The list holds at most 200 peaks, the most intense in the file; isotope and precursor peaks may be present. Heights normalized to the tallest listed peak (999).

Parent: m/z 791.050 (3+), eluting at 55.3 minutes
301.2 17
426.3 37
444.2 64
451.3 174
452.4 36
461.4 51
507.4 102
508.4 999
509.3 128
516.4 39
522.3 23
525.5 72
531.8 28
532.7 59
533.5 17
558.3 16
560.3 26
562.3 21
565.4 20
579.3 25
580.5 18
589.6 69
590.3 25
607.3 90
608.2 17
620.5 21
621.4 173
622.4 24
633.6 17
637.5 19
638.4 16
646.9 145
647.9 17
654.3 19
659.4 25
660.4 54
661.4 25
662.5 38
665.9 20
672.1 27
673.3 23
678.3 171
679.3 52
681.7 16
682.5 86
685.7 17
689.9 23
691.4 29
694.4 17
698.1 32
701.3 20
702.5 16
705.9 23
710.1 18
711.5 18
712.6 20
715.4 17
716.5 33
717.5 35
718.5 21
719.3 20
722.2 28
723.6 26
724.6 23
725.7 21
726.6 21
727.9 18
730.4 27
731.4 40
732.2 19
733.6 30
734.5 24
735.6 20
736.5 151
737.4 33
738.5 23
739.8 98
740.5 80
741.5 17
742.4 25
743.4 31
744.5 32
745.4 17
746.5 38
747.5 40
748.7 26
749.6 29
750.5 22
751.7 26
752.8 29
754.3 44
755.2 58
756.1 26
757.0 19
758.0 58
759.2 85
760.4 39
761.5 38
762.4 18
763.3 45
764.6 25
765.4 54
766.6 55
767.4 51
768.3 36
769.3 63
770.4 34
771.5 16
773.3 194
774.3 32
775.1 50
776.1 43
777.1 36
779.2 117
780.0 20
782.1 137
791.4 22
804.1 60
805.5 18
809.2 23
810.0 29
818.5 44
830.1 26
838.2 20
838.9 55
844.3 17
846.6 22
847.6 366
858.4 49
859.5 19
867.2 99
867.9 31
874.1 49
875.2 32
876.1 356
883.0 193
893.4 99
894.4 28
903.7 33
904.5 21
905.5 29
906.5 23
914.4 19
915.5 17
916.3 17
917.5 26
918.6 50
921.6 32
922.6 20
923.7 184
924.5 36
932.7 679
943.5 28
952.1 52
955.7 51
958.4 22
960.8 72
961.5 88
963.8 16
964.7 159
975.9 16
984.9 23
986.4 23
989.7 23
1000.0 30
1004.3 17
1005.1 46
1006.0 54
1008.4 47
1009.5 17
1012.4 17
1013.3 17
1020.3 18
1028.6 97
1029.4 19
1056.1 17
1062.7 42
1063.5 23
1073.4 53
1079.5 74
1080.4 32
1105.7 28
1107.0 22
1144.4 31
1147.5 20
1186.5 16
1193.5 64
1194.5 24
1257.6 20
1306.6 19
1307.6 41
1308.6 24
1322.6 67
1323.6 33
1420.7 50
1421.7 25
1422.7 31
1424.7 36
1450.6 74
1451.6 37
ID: DSLGAYASQDANEQGQDLGK(+304.21) (0.99)
PTMs: a TMTpro tag on K20
Monoisotopic mass: 2370.1260 Da
Protein's organism: Homo sapiens
Observed mass: 2370.128 Da
Annotated peaks: 444.2 b5, 451.3 y1, 452.4 y1 M+1, 508.4 y2, 509.3 y2 M+1, 607.3 b6, 608.2 b6 M+1, 621.4 y3, 622.4 y3 M+1, 646.9 y9++, 678.3 b7, 679.3 b7 M+1, 682.5 y10++, 736.5 y4, 737.4 y4 M+1, 739.8 y11++, 765.4 b8, 847.6 y13++, 876.1 b17++, 883.0 y14++, 893.4 b9, 894.4 b9 M+1, 921.6 y6, 922.6 y6 M+1, 923.7 b18-H2O++, 932.7 b18++, 964.7 y15++, 1008.4 b10, 1009.5 b10 M+1, 1028.6 y17++, 1079.5 b11, 1080.4 b11 M+1, 1193.5 b12, 1194.5 b12 M+1, 1322.6 b13, 1323.6 b13 M+1, 1450.6 b14, 1451.6 b14 M+1

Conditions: Biological source: Homo sapiens. Sample conditions: strain: neuroblastoma cell line expressing inducible ALK-BirA*; material: cells; extract: streptavidin pull-down of biotinylated proteins. The enzyme used for digestion was trypsin. Instrument used: Orbitrap Fusion Lumos. Fragmentation used: CID. Fragment tolerance: 0.5 m/z.